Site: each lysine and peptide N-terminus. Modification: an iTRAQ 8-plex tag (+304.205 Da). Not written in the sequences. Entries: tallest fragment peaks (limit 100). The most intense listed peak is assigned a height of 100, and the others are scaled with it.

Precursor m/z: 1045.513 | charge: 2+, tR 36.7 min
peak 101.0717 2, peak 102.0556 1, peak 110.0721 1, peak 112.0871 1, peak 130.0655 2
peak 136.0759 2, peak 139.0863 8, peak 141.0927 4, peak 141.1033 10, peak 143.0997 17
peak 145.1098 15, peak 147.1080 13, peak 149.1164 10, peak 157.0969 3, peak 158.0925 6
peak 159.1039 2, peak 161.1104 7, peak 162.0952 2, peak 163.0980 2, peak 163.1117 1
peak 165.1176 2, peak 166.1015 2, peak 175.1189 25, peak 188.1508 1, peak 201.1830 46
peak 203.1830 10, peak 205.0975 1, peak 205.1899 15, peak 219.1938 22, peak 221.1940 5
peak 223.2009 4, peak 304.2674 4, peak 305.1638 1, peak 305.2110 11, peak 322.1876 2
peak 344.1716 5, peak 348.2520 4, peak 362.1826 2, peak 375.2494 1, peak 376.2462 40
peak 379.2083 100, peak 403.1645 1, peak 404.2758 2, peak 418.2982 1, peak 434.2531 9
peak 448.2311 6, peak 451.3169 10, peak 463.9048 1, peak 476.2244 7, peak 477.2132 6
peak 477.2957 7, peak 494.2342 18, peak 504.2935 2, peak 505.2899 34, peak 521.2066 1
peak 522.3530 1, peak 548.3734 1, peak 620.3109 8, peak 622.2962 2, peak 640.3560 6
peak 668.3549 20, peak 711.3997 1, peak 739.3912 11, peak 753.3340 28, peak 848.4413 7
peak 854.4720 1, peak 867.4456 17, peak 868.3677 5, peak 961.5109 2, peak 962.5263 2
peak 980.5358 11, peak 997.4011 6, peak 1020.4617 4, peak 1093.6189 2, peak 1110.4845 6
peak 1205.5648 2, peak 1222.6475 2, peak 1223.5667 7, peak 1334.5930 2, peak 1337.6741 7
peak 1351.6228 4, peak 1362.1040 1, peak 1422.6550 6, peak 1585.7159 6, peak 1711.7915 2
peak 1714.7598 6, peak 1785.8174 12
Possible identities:
1) AEYAQLLEDMQN(deam)GFR (prob. 99%)
Mods: deamidation on N12
Theoretical neutral mass: 2089.0093 Da
Explained intensity: 60%
Backbone bonds with an ion: 14 of 14
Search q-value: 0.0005
Protein's organism: Acanthochromis polyacanthus
Residues the ladder does not order: none
Peak assignments:
101.0717	immonium Q
102.0556	immonium E
112.0871	immonium R-NH3
136.0759	immonium Y
158.0925	y1-NH3
175.1189	y1
205.0975	GF internal
305.1638	y2-NH3
305.2110	whole tag
322.1876	y2
348.2520	a1
362.1826	y3-NH3
376.2462	b1
379.2083	y3
476.2244	y4-H2O
477.2132	y4-NH3
477.2957	a2
494.2342	y4
505.2899	b2
622.2962	y5
640.3560	a3
668.3549	b3
711.3997	a4
739.3912	b4
753.3340	y6
867.4456	b5
868.3677	y7
962.5263	b6-H2O
980.5358	b6
997.4011	y8
1093.6189	b7
1110.4845	y9
1205.5648	y10-H2O
1222.6475	b8
1223.5667	y10
1334.5930	y11-NH3
1337.6741	b9
1351.6228	y11
1422.6550	y12
1585.7159	y13
1711.7915	b12
1714.7598	y14

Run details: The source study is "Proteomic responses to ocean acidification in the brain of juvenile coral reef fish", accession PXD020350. Species sampled: Acanthochromis polyacanthus. The sample: material: whole brain; time: juvenile, 5 weeks old; extract: protein, tryptic peptides, SCX fractionated; mixed channels: control and elevated CO2 (short-term, long-term, inter-generational) for sensitive and tolerant parental phenotypes. Protein cleavage by trypsin. Acquired on Q Exactive HF.